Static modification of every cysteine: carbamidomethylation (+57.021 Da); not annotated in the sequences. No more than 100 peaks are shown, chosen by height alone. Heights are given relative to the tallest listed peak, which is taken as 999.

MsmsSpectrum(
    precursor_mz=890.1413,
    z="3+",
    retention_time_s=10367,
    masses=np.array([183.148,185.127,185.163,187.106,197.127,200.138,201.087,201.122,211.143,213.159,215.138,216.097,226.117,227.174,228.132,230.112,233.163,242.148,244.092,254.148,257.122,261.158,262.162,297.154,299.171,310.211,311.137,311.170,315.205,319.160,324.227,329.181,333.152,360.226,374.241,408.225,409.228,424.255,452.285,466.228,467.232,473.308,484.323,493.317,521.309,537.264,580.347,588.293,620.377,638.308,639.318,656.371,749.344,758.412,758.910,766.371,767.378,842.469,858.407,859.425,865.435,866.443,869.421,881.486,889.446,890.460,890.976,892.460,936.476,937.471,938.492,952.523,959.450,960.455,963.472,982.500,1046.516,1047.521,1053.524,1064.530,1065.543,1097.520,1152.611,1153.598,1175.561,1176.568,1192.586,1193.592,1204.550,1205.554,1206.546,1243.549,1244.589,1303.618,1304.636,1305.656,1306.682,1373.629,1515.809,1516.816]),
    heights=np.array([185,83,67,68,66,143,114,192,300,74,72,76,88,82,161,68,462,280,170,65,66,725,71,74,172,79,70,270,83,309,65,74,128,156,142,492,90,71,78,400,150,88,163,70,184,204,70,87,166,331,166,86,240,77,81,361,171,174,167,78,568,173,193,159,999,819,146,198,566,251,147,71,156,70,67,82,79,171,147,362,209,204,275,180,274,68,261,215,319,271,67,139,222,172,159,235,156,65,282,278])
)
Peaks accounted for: 319.160 (y(3)) | 466.228 (y(4)) | 537.264 (y(5)) | 638.308 (y(6)) | 766.371 (y(7)) | 865.435 (y(8)) | 936.476 (y(9)) | 1064.530 (y(10)) | 1192.586 (y(11)) | 1515.809 (y(14)) | 758.412 (y(14)²⁺) | 261.158 (b(2)) | 408.225 (b(3)) | 521.309 (b(4)) | 620.377 (b(5)) | 881.486 (b(8)) | 952.523 (b(9)) | 1152.611 (b(11)) | 749.344 (y(7)-NH3) | 1046.516 (y(10)-H2O) | 1175.561 (y(11)-NH3) | 233.163 (a(2)) | 493.317 (a(4)) | 183.148 (internal-PL-CO) | 185.163 (internal-LV-CO) | 200.138 (internal-VQ-CO) | 201.087 (internal-AE) | 211.143 (internal-PL) | 213.159 (internal-LV) | 227.174 (internal-LL) | 228.132 (internal-VQ) | 230.112 (internal-QT) | 242.148 (internal-LQ) | 257.122 (internal-QQ) | 299.171 (internal-QAV) | 311.170 (internal-VQT-H2O) | 324.227 (internal-PLL) | 329.181 (internal-VQT) | 333.152 (internal-GGFA) | 360.226 (internal-FLV) | 374.241 (internal-LFL) | 452.285 (internal-PLLQ) | 473.308 (internal-LFLV) | 262.162 (b(2) 13C) | 409.228 (b(3) 13C) | 467.232 (y(4) 13C) | 758.910 (y(14)²⁺ 13C) | 767.378 (y(7) 13C) | 866.443 (y(8) 13C) | 1047.521 (y(10)-H2O 13C) | 1065.543 (y(10) 13C) | 1176.568 (y(11)-NH3 13C) | 1193.592 (y(11) 13C) | 1516.816 (y(14) 13C)
Peptide matches:
1. FLFLVGGFAEAPLLQQAVQTAFGDK with an M+1 precursor | strong, 90%
Source protein: Heat shock 70 kDa protein 12A (Hspa12a, Q8K0U4) | Position in protein: 477-501 | Organism: Mus musculus

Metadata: In terms of species, the sample is from Mus musculus. Sample details: genotype: wild type. Digest: trypsin. How were the spectra acquired? On Q Exactive Plus, using HCD.